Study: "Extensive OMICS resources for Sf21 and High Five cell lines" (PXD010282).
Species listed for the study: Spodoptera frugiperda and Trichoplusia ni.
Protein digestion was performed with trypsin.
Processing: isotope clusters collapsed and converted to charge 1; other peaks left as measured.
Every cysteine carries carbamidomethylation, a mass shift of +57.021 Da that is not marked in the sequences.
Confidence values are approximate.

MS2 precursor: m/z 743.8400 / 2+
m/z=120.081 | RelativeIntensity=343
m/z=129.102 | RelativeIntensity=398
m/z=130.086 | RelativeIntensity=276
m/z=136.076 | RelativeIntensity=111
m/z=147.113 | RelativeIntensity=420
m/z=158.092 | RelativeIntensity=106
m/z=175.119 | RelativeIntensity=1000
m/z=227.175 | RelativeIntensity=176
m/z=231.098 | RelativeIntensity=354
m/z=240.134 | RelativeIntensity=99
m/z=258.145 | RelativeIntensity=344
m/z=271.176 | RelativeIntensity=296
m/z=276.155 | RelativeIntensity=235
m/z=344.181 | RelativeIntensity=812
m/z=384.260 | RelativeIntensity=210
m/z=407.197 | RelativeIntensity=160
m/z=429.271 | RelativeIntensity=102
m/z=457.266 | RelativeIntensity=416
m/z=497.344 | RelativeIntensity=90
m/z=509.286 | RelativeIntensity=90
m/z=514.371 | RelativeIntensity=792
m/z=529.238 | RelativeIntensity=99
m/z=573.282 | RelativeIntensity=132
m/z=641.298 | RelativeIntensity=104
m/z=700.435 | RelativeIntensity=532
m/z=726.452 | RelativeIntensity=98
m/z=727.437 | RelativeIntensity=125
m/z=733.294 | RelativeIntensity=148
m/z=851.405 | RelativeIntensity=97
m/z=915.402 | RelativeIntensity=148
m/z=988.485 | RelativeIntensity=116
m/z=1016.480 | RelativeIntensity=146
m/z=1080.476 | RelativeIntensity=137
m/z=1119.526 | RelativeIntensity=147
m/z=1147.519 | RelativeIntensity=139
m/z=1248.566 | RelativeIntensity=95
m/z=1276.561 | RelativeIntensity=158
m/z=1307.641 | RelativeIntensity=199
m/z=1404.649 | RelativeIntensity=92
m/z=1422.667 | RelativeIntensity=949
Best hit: DRQEGM[+15.9949]ISFMEK (secure)
Mass error: +4.2 ppm; Intensity explained: 33%; Backbone bonds with an ion: 6 of 11; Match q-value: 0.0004; Order taken from the database: D1-E4, G5-M6, S8-F9
Peak assignments:
- 120.081: F immonium
- 129.102: y1-H2O
- 130.086: y1-NH3
- 147.113: y1
- 258.145: y2-H2O
- 276.155: y2
- 407.197: y3
- 529.238: b4
- 641.298: y5
- 733.294: b6
- 915.402: b8-H2O
- 1016.480: b9-CH4SO
- 1080.476: b9
- 1147.519: b10-CH4SO
- 1276.561: b11-CH4SO
- 1307.641: y11-CH4SO